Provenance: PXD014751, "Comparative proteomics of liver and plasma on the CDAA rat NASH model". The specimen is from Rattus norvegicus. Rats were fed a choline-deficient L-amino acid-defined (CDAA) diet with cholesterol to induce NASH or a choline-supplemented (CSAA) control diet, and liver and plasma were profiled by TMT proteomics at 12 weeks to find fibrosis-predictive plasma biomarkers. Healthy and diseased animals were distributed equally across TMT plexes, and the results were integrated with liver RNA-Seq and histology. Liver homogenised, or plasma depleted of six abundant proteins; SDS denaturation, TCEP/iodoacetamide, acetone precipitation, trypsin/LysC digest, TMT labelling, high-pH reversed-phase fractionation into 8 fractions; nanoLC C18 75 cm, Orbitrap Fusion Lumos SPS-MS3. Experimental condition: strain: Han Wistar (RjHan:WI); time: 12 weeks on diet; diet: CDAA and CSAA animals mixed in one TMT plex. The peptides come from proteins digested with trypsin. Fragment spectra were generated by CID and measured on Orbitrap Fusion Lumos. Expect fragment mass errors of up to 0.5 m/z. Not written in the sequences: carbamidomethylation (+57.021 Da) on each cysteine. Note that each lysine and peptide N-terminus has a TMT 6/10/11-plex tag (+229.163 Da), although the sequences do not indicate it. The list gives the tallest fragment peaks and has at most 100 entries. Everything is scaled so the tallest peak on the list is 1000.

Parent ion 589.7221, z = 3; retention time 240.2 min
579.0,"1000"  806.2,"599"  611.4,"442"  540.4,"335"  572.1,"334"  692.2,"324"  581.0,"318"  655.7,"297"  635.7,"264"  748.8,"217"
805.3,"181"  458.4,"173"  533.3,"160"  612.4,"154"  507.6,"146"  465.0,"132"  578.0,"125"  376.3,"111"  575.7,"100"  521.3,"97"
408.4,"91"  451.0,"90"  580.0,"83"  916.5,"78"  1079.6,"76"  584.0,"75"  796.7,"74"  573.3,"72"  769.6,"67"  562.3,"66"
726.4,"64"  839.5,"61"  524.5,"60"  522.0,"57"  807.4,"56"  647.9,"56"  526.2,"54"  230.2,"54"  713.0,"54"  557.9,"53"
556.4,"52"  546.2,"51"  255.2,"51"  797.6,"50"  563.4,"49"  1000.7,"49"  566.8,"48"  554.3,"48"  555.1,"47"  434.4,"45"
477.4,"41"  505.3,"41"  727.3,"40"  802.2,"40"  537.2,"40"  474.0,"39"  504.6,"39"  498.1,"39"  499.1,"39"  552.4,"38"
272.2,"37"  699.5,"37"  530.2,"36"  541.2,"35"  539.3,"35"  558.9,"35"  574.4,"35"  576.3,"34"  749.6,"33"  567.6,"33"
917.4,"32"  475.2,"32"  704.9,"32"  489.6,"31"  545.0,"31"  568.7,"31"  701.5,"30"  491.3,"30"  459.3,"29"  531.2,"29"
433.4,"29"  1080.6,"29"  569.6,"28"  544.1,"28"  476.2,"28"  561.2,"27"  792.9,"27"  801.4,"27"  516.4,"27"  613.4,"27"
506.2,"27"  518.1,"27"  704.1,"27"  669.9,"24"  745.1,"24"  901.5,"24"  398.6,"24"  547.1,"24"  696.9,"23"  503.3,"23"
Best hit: LDKIIDLIIPR [confident, 99%]
Modified residues: only the fixed ones; Chemical formula: C77[13C]8H149N17[15N]2O20; Calculated mass: 1766.1435 Da; Matched intensity: 38%; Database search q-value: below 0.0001; Protein match: Delta-1-pyrroline-5-carboxylate synthase (Aldh18a1, A0A8I6AAN3); Protein's organism: Rattus norvegicus
Marked peaks:
- 272.2: y2
- 611.4: y5
- 726.4: y6
- 839.5: y7
- 655.7: y9^2+
- 458.4: b2
- 408.4: b3^2+
- 465.0: b4^2+
- 521.3: b5^2+
- 579.0: b6^2+
- 635.7: b7^2+
- 692.2: b8^2+
- 748.8: b9^2+
- 459.3: b2 M+1
- 612.4: y5 M+1